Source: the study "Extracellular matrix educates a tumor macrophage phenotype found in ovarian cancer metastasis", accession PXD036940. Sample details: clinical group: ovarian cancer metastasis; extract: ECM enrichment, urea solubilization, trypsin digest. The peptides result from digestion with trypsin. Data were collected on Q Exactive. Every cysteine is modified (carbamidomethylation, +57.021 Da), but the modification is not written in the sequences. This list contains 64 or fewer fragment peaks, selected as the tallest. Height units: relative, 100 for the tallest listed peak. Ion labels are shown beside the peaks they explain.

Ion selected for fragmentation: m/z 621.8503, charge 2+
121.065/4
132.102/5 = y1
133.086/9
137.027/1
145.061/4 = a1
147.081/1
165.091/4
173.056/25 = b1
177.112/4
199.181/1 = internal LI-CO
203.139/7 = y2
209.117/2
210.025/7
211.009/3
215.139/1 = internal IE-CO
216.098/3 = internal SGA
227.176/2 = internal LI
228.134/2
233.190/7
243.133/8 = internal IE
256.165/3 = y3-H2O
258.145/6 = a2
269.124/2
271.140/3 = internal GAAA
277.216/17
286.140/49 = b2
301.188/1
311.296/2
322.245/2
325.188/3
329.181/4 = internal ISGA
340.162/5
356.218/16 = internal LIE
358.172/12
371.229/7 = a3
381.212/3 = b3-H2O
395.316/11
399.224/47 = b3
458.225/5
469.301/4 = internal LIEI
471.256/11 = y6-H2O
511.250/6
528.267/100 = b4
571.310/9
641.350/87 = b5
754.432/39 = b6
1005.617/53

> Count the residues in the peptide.
The peptide is 12 residues long.

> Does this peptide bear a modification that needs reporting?
Yes, this peptide carries carbamylation on the N-terminus.

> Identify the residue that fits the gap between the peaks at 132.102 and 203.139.
Taking the difference yields 71.037, in agreement with alanine (A), residue mass 71.037.

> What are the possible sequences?
  [+43.0058]-ELIEIISGAAAL, 0.90

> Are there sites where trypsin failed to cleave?
The peptide contains none.

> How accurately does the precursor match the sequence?
Since the calculated m/z is 621.8506, the error works out to -0.5 ppm.

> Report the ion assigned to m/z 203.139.
The peak at m/z 203.139 is y2: the last 2 residues (AL), charge 1+.